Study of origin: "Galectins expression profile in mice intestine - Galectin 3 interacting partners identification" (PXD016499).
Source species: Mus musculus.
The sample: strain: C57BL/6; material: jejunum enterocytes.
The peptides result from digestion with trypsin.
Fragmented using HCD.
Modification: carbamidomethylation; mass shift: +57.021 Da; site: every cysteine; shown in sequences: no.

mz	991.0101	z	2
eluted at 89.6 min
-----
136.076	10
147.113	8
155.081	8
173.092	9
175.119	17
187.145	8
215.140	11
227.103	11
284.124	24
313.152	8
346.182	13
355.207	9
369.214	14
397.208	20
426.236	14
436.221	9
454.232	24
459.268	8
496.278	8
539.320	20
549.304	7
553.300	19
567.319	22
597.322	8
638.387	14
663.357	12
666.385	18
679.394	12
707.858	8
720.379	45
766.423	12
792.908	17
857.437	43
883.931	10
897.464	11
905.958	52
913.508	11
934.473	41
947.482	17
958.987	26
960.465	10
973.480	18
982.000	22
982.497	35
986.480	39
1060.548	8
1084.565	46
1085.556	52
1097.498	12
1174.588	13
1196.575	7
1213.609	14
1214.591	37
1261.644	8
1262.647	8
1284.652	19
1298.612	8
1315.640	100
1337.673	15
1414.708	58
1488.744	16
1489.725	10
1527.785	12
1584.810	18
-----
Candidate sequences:
1) IGPEGLVTEVEHGGFLGNR 0.99
Elemental formula: C87H137N25O28; Calculated monoisotopic mass: 1980.0065 Da; Mass error: -0.4 ppm; Cleavages seen: 15 of 18; Measured neutral mass: 1980.006 Da; Residues whose order the peaks leave open: P3-E4, G14-F15, G17-N18
Peak annotations:
175.119 → y1
346.182 → y3
459.268 → y4
663.357 → y6
720.379 → y7
857.437 → y8
986.480 → y9
1085.556 → y10
1214.591 → y11
1315.640 → y12
1414.708 → y13
707.858 → y13^2
1527.785 → y14
1584.810 → y15
792.908 → y15^2
905.958 → y17^2
934.473 → y18^2
397.208 → b4
454.232 → b5
567.319 → b6
666.385 → b7
1261.644 → b12
1196.575 → y11-H2O
1298.612 → y12-NH3
436.221 → b5-H2O
549.304 → b6-H2O
369.214 → a4
426.236 → a5
539.320 → a6
638.387 → a7
982.000 → p-H2O^2
982.497 → p-NH3^2
155.081 → int GP
227.103 → int PE
284.124 → int GPE
496.278 → int PEGLV
597.322 → int PEGLVT
1262.647 → b12+i